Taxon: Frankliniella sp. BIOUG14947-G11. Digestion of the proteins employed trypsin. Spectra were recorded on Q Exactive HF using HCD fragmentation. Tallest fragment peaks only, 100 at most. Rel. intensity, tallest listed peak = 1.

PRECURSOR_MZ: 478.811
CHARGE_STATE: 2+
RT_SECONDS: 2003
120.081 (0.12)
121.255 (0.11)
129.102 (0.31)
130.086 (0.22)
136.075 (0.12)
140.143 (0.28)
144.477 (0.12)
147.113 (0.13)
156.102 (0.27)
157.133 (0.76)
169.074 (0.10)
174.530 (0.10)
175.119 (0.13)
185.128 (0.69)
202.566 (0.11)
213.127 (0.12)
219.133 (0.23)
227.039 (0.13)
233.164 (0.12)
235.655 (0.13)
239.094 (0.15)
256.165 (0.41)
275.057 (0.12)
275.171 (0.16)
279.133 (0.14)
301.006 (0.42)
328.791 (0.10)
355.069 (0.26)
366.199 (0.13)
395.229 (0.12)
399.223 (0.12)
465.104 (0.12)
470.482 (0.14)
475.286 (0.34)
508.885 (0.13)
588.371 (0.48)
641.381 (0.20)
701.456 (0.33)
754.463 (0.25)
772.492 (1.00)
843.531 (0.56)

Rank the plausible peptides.
IAALLK[Lactyl]QK
Confidence in the match: highly likely, 90%

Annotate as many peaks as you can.
y1-H2O+ 129.102
y1-NH3+ 130.086
y1+ 147.113
a2+ 157.133
b2+ 185.128
b3+ 256.165
y2+ 275.171
y3+ 475.286
y4+ 588.371
y5+ 701.456
y6+ 772.492
y7+ 843.531